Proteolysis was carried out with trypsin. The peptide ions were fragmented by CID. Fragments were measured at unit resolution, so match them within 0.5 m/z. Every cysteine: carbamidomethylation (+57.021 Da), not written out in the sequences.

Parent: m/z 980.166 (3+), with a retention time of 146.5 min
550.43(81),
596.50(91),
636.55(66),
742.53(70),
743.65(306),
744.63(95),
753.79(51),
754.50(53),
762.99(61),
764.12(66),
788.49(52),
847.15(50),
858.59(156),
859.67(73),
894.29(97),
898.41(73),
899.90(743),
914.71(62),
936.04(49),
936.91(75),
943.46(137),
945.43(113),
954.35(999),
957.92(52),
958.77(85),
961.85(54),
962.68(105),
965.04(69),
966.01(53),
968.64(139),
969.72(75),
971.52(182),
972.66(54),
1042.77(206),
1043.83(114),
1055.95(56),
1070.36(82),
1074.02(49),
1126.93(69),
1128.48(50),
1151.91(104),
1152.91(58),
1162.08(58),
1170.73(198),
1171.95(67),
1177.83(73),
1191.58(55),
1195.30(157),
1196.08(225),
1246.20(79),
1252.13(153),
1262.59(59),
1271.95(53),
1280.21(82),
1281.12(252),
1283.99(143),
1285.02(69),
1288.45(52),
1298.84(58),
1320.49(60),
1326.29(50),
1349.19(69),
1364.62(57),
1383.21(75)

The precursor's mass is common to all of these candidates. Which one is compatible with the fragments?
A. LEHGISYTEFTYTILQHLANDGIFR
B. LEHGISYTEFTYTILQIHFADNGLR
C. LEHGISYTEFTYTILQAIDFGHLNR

C, sequence LEHGISYTEFTYTILQAIDFGHLNR.

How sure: secure
Peaks accounted for:
ion	m/z
b5	550.43
y5	596.50
y6	743.65
y6 isotope	744.63
y7	858.59
y7 isotope	859.67
y23(3+)	899.90
y8	971.52
y8 isotope	972.66
y9	1042.77
y9 isotope	1043.83
y18(2+)	1070.36
y19(2+)	1151.91
y10	1170.73
b10	1177.83
y20(2+)	1195.30
y21(2+)	1252.13
y22(2+)	1280.21
y11	1283.99
y11 isotope	1285.02